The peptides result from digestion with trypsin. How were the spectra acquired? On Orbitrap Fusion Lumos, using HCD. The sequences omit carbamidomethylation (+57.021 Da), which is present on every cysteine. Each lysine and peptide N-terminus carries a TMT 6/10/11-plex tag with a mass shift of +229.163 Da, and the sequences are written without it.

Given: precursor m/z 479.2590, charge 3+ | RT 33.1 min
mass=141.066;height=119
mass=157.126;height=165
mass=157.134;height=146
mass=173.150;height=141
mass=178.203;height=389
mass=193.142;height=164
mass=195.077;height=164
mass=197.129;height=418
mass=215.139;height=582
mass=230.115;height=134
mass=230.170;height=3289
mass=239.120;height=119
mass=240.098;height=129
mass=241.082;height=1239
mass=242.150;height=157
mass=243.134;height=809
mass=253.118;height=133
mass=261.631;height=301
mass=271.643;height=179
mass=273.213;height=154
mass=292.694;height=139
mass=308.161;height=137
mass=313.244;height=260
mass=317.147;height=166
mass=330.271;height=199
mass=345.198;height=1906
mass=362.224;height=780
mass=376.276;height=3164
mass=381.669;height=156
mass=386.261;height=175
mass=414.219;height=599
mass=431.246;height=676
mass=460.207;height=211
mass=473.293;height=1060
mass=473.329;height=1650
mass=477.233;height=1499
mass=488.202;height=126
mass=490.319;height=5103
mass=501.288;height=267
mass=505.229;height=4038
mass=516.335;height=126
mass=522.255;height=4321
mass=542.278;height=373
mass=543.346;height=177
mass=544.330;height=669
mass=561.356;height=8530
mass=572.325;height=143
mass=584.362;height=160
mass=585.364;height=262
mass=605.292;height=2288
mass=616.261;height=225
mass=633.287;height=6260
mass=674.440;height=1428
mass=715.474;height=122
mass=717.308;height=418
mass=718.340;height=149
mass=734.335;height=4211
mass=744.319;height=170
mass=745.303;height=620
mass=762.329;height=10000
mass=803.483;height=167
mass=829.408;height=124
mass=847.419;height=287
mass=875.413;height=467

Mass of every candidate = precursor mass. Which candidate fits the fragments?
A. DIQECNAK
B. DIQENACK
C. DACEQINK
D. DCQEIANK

Result: D, DCQEIANK.

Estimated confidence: near certain, 99%
Annotation: 762.329: b(4), 561.356: y(3), 633.287: b(3), 490.319: y(2), 734.335: a(4), 505.229: b(2), 230.170: cleaved tag, 376.276: y(1), 605.292: a(3), 345.198: b(1), 477.233: a(2), 674.440: y(4), 473.293: y(2)-NH3, 243.134: int. EI, 544.330: y(3)-NH3, 745.303: b(4)-NH3, 215.139: int. EI-CO, 875.413: b(5), 847.419: a(5), 616.261: b(3)-NH3, 543.346: y(3)-H2O, 744.319: b(4)-H2O, 803.483: y(5)